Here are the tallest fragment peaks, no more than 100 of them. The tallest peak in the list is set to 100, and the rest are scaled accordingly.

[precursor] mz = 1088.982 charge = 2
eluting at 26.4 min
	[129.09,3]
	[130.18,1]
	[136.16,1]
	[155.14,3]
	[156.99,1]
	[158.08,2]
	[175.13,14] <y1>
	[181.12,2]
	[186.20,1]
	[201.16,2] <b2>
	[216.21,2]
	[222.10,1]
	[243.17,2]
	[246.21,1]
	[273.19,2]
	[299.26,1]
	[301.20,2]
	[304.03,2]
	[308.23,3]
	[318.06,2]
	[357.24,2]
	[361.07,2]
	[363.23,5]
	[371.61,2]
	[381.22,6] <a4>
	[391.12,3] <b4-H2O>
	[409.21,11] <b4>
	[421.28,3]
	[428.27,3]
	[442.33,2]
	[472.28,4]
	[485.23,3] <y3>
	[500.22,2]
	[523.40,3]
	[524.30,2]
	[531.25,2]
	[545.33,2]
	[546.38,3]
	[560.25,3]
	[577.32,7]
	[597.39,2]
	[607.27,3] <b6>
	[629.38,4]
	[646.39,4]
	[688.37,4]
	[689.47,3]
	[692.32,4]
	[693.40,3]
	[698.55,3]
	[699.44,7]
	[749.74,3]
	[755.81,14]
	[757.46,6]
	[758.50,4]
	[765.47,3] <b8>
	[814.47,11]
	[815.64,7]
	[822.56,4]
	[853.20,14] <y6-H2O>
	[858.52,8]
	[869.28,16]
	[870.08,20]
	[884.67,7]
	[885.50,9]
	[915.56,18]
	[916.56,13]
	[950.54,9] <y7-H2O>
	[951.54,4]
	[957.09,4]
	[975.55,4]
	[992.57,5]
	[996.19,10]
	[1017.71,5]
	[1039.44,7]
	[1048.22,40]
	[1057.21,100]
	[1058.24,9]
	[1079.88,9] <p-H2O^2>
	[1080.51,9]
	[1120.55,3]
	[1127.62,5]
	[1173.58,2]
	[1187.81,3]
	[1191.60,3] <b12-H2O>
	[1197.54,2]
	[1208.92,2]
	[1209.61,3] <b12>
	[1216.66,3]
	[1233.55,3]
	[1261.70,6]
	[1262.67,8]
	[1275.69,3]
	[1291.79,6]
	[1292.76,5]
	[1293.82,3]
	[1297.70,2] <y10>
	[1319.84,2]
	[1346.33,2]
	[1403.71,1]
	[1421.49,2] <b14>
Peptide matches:
#1 EAAHPTTGDESLPDDRYM(+15.99)R (high)
Modifications: oxidation on M18
Bonds covered: 9 of 18
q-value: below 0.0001
From protein: Luciferase-like domain-containing protein (MSMEG_5520, A0R3L9)
Position in protein: 44-62
Protein's organism: Mycolicibacterium smegmatis
Measured neutral mass: 2175.949 Da
Stretches of unproven order: E1-A2, A3-H4, P5-T6, T7-G8, E10-L12, P13-D14, D15-R16, Y17-M18

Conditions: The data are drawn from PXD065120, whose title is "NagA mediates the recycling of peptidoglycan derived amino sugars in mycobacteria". This one is from Mycolicibacterium smegmatis. Cells grown in 7H9 to OD600 0.8, lysed by lysozyme, bead-beating and sonication; proteins run briefly on SDS-PAGE, in-gel trypsin digestion; nanoLC on Orbitrap Fusion, HCD, label-free. Enzymatic digestion was performed using trypsin. Analysis was carried out on Orbitrap Fusion. Fragments were measured at unit resolution, so match them within 0.5 m/z.